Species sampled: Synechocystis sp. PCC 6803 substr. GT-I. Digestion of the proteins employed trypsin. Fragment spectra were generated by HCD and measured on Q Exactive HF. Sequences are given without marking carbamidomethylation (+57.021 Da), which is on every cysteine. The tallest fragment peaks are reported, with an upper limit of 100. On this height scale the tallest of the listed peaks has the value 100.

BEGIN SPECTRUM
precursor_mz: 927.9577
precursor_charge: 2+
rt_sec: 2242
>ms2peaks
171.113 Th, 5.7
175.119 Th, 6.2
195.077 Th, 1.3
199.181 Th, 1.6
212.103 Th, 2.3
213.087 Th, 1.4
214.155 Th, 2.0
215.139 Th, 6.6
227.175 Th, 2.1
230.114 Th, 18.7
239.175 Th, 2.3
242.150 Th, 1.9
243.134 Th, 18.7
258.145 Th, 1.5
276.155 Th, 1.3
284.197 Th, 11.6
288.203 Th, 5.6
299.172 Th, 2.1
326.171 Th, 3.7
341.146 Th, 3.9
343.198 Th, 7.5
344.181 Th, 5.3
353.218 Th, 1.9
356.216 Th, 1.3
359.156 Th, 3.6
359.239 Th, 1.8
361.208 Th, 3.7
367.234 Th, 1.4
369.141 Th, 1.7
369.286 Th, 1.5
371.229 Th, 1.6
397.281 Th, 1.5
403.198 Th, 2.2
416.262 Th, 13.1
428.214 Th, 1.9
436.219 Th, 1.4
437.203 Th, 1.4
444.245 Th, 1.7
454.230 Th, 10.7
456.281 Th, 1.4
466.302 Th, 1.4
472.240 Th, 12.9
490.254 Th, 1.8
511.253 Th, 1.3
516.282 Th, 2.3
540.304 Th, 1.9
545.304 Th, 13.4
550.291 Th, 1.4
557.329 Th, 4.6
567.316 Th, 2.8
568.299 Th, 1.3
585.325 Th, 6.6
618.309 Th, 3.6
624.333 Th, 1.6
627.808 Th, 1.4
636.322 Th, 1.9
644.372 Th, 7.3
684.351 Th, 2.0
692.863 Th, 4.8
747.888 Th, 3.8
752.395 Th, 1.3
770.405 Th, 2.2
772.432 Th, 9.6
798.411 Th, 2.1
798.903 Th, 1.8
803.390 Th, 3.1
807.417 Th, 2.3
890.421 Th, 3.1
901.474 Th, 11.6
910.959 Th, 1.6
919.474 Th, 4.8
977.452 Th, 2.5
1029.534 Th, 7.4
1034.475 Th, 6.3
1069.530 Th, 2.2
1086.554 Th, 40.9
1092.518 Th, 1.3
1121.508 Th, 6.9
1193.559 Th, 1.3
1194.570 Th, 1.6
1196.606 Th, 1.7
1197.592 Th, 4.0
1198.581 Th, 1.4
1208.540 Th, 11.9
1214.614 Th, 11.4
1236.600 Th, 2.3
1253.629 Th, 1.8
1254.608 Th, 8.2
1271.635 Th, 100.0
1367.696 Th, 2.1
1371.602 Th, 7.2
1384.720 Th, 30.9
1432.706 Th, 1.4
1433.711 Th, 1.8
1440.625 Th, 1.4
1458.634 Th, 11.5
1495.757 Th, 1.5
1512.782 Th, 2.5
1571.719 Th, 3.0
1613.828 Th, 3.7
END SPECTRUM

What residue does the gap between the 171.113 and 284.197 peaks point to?
Taking the difference yields 113.084, in agreement with leucine or isoleucine (L/I), residue mass 113.084.

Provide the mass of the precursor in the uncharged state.
Subtract 1.00728 from the m/z and multiply the result by 2: 1853.901 Da.

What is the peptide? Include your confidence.
VALLSYSSGSSGQGADVEK
Conf.: 0.99
Also possible: none in contention

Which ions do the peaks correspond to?
276.155: y2
490.254: y4
618.309: y6
803.390: y8
890.421: y9
977.452: y10
1034.475: y11
1121.508: y12
1208.540: y13
1371.602: y14
1458.634: y15
1571.719: y16
171.113: b2
284.197: b3
397.281: b4
258.145: y2-H2O
472.240: y4-H2O
437.203: y9-NH3(2+)
1440.625: y15-H2O
466.302: b5-H2O
369.286: a4
Looks chimeric with: LETQIGQGQEQVEGALR (2+, m/z 928.48): y1 175.119, b2 243.134, y2 288.203, b3 344.181, y3 359.239, y4 416.262, y5 545.304, b5 585.325, y6 644.372, b7 770.405, y7 772.432, y8 901.474, y9 1029.534, y10 1086.554, y11 1214.614, y12 1271.635, y13 1384.720, y14 1512.782, y15 1613.828